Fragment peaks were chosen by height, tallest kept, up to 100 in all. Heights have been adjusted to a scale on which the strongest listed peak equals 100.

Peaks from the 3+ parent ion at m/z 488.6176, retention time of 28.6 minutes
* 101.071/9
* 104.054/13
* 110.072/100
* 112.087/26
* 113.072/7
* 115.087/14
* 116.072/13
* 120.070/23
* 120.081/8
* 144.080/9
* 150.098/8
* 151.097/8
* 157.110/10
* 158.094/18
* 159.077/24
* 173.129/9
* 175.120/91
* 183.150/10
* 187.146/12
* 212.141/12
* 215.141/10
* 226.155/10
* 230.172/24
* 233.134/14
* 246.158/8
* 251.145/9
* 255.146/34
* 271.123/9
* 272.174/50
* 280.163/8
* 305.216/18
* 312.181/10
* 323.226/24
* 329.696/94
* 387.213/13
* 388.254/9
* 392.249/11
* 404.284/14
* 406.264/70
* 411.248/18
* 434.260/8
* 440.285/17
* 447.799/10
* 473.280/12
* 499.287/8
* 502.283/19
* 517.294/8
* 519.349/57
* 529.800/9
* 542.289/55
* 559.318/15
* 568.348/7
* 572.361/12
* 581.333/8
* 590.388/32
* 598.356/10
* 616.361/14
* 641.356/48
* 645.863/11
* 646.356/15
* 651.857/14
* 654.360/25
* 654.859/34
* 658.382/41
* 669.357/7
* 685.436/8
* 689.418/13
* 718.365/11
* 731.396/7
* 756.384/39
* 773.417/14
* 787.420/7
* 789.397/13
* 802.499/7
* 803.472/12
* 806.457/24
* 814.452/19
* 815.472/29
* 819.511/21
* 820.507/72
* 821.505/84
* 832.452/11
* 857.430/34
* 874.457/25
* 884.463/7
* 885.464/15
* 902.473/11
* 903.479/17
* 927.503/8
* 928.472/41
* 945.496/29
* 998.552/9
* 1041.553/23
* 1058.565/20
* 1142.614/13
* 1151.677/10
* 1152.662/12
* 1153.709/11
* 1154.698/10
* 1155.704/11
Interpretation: [+304.2071]-TLATDVMRPR (99%)
PTMs: a TMTpro tag on the N-terminus; Formula: C56[13C]7H111N17[15N]2O18S; Calculated mass: 1462.8251 Da; Error: +4.0 ppm; Matched intensity: 47%; Bond coverage: 8 of 9; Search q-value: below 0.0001; From protein: H(+)/Cl(-) exchange transporter 4 (Clcn4, Q61418); Protein positions: 581-590; Organism: Mus musculus; Observed mass: 1462.831 Da; Order not shown by the fragments: M7-R8
Marked peaks: 104.05 immonium M | 112.09 immonium R-NH3 | 157.11 y1-H2O | 158.09 y1-NH3 | 175.12 y1 | 255.15 y2-NH3 | 272.17 y2 | 280.16 y4^2+ | 305.22 cleaved tag | 329.70 y5^2+ | 387.21 y6^2+ | 406.26 b1 | 411.25 y3-NH3 | 519.35 b2 | 529.80 y9^2+ | 542.29 y4-NH3 | 559.32 y4 | 590.39 b3 | 641.36 y5-NH3 | 658.38 y5 | 756.38 y6-NH3 | 773.42 y6 | 806.46 b5 | 857.43 y7-NH3 | 874.46 y7 | 927.50 y8-H2O | 928.47 y8-NH3 | 945.50 y8 | 1041.55 y9-NH3 | 1058.57 y9

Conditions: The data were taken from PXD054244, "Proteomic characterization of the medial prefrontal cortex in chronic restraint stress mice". This one is from Mus musculus. enzyme=trypsin. Recorded on Orbitrap Fusion Lumos.